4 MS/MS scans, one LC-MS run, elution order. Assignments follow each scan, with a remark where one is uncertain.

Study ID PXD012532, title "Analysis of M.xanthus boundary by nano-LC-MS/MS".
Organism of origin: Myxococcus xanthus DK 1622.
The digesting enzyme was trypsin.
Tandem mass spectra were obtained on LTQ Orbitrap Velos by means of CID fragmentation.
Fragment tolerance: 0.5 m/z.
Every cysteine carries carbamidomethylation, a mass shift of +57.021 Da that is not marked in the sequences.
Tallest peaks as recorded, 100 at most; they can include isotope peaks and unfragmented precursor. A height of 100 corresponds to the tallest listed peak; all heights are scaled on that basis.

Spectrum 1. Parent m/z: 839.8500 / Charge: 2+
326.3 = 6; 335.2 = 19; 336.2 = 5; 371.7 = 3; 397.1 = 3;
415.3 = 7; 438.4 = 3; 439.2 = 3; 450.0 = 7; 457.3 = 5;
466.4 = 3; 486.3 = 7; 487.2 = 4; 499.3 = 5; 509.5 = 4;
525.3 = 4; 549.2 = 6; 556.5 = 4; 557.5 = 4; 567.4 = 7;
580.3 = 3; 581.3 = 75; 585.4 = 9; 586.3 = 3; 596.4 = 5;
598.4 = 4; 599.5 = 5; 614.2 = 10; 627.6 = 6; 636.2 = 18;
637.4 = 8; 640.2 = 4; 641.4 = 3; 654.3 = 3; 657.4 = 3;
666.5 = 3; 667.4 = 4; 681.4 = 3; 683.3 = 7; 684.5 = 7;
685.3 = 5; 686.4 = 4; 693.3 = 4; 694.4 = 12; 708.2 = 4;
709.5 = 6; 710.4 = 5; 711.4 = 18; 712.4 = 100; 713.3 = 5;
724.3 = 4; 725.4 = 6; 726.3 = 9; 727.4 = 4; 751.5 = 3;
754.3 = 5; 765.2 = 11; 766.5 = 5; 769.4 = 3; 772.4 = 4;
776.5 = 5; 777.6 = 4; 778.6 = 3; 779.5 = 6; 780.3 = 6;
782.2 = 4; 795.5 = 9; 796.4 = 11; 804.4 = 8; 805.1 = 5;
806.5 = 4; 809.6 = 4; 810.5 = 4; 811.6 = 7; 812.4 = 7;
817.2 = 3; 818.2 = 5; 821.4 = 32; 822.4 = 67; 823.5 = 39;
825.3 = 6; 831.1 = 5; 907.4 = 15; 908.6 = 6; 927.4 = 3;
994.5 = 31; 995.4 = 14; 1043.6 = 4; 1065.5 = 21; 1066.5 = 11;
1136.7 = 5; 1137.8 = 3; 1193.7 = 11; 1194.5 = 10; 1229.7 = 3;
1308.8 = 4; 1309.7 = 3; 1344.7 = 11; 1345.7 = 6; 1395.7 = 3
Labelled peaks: y(2) (335.2), y(4) (549.2), y(5) (636.2), y(6) (765.2), y(8) (907.4), y(9) (994.5), y(10) (1065.5), y(12) (1193.7), b(7) (614.2), b(9) (772.4), b(15) (1344.7), y(16)-H2O 2+ (795.5), b(9)-H2O (754.3), b(10)-H2O (825.3), y(5) iso1 (637.4), y(8) iso1 (908.6), y(9) iso1 (995.4), y(10) iso1 (1066.5), y(12) iso1 (1194.5), b(15) iso1 (1345.7)
Hits:
1) APDSDGAASAAESVDCR | 0.99

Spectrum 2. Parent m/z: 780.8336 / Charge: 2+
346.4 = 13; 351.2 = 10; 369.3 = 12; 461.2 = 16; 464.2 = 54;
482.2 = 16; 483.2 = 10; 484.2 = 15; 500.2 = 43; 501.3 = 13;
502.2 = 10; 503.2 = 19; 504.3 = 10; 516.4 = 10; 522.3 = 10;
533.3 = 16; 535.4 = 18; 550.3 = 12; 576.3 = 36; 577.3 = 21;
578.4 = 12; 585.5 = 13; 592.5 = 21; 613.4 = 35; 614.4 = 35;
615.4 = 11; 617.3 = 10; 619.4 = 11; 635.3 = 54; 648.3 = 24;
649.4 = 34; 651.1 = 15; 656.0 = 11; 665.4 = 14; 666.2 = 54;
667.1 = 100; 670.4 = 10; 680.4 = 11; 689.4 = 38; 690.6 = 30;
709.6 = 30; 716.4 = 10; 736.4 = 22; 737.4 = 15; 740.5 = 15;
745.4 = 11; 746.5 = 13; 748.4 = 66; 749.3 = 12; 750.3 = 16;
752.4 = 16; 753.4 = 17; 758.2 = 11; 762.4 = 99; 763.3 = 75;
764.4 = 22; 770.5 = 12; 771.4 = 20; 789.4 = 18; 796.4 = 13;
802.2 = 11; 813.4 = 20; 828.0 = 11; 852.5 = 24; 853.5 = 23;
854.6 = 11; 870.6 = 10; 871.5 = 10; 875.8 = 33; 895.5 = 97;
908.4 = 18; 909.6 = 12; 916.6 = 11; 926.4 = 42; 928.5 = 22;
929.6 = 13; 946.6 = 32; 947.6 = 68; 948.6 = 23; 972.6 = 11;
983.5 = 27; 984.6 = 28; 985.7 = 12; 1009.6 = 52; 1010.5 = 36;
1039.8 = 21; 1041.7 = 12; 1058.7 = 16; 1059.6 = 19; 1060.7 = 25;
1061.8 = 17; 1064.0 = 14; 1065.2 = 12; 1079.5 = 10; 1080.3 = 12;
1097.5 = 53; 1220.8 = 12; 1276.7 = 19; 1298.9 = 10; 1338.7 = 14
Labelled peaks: y(5) (464.2), y(7) (635.3), y(8) (748.4), y(9) (895.5), y(10) (1058.7), b(5) (503.2), b(6) (666.2), b(7) (813.4), b(8) (926.4), b(9) (983.5), b(10) (1097.5), b(13) (1338.7), y(7)-H2O (617.3), b(6)-H2O (648.3), b(8)-H2O (908.4), y(8) iso1 (749.3), b(8)-H2O iso1 (909.6)
Hits:
1) DDGNTYFLGNPGSGF | 0.99

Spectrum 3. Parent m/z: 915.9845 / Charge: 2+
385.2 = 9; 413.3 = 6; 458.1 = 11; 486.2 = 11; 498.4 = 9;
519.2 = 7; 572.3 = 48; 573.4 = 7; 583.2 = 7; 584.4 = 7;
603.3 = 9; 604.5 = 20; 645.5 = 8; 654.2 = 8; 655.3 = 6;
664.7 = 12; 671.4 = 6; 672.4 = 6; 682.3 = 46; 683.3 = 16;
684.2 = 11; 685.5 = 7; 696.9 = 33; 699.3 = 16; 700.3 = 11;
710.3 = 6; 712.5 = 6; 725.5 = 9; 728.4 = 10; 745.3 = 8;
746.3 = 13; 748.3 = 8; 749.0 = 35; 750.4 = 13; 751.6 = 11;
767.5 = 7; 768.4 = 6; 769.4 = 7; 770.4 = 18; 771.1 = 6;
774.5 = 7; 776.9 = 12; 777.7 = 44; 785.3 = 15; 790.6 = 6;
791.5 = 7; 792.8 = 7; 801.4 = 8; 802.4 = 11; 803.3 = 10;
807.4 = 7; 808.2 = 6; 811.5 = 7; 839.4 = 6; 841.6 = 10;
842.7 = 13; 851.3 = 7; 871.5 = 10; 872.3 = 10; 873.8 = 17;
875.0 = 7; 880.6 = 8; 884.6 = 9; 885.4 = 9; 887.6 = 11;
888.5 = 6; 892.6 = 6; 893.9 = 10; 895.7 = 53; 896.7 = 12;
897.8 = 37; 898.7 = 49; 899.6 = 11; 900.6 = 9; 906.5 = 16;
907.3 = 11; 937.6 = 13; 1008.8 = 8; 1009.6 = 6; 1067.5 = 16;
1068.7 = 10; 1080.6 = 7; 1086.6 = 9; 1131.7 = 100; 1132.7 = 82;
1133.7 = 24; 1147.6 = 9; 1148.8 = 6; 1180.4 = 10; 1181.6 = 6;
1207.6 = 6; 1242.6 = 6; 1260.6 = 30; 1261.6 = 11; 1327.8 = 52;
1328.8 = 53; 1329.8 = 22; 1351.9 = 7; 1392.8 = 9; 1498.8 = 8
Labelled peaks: y(6) (645.5), y(7) (774.5), y(8) (887.6), y(10) (1131.7), y(12) (1327.8), y(12) 2+ (664.7), y(15) 2+ (776.9), b(7) (699.3), b(5)-NH3 (486.2), b(6)-NH3 (583.2), b(7)-NH3 (682.3), a(6) (572.3), a(7) (671.4), precursor-H2O 2+ (906.5), b(7)-NH3 iso1 (683.3), y(8) iso1 (888.5), y(10) iso1 (1132.7), y(12) iso1 (1328.8)
Hits:
1) YNGPAPVPFLEWAAAVK at M+1 | 0.65
2) YN(+0.98)GPAPVPFLEWAAAVK | 0.30

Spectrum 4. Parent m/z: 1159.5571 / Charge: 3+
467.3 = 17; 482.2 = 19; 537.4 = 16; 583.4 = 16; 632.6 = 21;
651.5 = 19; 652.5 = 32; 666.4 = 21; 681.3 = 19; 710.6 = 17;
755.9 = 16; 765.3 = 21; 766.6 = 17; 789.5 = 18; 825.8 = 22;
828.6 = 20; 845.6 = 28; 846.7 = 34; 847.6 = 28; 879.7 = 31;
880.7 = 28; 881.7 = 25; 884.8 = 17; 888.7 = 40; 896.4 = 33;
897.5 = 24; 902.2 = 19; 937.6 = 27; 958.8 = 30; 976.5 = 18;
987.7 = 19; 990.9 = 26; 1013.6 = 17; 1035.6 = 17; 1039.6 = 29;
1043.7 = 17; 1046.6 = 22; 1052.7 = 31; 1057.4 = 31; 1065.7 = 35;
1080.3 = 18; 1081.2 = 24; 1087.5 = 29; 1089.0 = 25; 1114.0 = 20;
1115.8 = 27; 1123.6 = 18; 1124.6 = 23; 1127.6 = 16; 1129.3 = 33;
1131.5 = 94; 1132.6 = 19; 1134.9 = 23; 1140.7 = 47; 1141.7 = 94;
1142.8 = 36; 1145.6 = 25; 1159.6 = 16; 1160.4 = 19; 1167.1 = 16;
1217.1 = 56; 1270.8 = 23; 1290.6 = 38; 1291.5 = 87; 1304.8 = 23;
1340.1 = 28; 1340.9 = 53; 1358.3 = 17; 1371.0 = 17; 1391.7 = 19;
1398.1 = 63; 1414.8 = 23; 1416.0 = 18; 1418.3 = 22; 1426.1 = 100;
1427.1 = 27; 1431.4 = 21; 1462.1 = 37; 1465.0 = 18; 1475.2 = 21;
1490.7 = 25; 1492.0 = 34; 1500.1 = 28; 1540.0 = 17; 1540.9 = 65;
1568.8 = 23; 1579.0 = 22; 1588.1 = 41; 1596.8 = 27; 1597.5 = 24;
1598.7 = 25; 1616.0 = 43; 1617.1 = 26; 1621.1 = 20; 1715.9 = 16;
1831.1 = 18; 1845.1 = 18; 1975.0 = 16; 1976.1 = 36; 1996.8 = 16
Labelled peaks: y(11) (1145.6), y(15) 2+ (845.6), y(18) (1975.0), y(21) 2+ (1131.5), y(24) 2+ (1291.5), y(25) 2+ (1340.9), y(26) 2+ (1398.1), y(27) 2+ (1426.1), y(28) 2+ (1462.1), y(30) 2+ (1540.9), b(10) (896.4), b(11) (1043.7), b(17) (1616.0), b(6)-H2O (537.4), b(22)-H2O 2+ (1089.0), y(11)-H2O or b(12)-NH3 (1127.6), b(10) iso1 (897.5), b(17) iso1 (1617.1)
Hits:
1) AVLLTGAGNVFTAGN(+0.98)DIGDFMEHPPAGEDSAVFR | 0.80
2) AVLLTGAGNVFTAGNDIGDFMEHPPAGEDSAVFR at M+1 | 0.10